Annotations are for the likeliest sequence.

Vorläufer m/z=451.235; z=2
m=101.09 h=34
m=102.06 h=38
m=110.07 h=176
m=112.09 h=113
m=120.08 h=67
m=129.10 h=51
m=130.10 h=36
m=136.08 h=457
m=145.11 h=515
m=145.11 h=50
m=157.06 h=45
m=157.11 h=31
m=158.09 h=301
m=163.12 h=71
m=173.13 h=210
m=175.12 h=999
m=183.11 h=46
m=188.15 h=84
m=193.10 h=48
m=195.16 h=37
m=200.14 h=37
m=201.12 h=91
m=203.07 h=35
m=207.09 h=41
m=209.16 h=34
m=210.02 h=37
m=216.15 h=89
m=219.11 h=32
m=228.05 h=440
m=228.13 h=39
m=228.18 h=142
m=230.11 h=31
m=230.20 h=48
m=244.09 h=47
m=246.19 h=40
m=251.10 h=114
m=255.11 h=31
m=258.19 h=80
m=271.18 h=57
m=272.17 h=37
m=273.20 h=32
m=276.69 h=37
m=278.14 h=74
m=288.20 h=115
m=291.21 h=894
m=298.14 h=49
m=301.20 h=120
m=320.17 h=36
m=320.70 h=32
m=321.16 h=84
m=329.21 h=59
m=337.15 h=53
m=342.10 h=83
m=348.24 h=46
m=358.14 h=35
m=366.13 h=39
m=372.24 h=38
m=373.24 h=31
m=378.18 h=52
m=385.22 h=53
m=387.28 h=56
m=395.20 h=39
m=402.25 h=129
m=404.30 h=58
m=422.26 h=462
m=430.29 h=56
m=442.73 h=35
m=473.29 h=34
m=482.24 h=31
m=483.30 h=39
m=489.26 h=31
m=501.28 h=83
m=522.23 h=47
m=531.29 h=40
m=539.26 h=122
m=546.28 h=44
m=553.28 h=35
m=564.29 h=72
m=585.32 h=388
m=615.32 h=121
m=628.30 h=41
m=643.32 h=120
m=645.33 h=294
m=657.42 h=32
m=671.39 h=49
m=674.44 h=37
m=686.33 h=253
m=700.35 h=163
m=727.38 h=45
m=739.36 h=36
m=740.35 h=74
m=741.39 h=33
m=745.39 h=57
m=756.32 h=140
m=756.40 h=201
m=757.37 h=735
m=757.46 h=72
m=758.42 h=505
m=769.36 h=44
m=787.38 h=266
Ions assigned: {"y1": 175.12, "y3": 395.20, "y4": 482.24, "y5": 539.26, "y6": 686.33, "b1": 216.15, "b5": 564.29, "y1-H2O": 157.11, "y1-NH3": 158.09, "y2-H2O": 320.17, "y2-NH3": 321.16, "y3-NH3": 378.18, "y5-NH3": 522.23, "b4-H2O": 489.26, "b5-H2O": 546.28, "a1": 188.15, "imm(R-NH3)": 112.09, "imm(F)": 120.08, "imm(Y)": 136.08, "intact tag": 145.11}
Proposed peptide: [iTRAQ4plex]-AFGSGYR
Assignment confidence: very strong, 99%
Lower-ranked matches: none found
Elemental formula: C38[13C]3H60N11[15N]O11 | Theoretical neutral mass: 900.4576 Da | Cleavages seen: 6 of 6 | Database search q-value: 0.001 | From protein: Eukaryotic translation initiation factor 4B (Eif4b, Q8BGD9) | Neutral mass: 900.455 Da

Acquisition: Taxonomy: Mus musculus. Recorded for this sample: material: sperm; itraq mix: Cmtm4 knockout and wild type. The proteins had been digested by trypsin. The data come from Q Exactive.